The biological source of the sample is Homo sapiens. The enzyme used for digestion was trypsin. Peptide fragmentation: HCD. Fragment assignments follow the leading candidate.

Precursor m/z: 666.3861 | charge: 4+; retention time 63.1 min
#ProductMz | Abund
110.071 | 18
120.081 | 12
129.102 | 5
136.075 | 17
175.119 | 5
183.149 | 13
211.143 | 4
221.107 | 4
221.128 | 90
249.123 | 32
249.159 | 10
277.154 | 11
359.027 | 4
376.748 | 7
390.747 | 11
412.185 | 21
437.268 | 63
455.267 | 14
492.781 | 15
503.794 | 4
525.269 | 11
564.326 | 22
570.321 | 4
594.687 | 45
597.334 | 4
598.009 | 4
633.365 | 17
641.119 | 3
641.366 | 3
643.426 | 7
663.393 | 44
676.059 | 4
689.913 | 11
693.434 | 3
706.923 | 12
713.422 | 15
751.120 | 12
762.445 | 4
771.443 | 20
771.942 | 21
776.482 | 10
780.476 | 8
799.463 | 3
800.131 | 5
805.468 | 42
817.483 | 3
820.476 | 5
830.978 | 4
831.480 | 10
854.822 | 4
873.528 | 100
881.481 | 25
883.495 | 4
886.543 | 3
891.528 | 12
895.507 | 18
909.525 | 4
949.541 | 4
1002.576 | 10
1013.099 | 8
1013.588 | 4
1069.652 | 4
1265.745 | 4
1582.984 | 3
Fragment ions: 110.071 -> H immonium | 120.081 -> F immonium | 136.075 -> Y immonium | 175.119 -> y1 | 183.149 -> int PI-CO | 211.143 -> int PI | 221.128 -> a2 | 249.123 -> b2 | 249.159 -> int YL-CO | 277.154 -> int YL | 412.185 -> b3 | 437.268 -> y7^2 | 492.781 -> y8-H2O^2 | 525.269 -> b4 | 564.326 -> y4 | 570.321 -> y9^2 | 594.687 -> y14^3 | 597.334 -> b14^3 | 641.119 -> y20^4 | 641.366 -> y20^4 13C | 663.393 -> y5 | 713.422 -> y17^3 | 751.120 -> y18^3 | 762.445 -> b12^2 | 776.482 -> y6 | 805.468 -> y19^3 | 830.978 -> b13^2 | 873.528 -> y7 | 881.481 -> b7 | 891.528 -> y14^2 | 895.507 -> b14^2 | 1002.576 -> y8 | 1013.099 -> y16^2 | 1069.652 -> y17^2
Proposed peptide: TFYLIKDIRFLLHEPIVNKFR
How sure: 99%
Modifications: none
Chemical formula: C129H200N32O29
Share of listed intensity explained: 77%
Bonds covered: 13 of 20
Neutral mass: 2661.515 Da
Order not shown by the fragments: K6-D7, I8-L12, N18-F20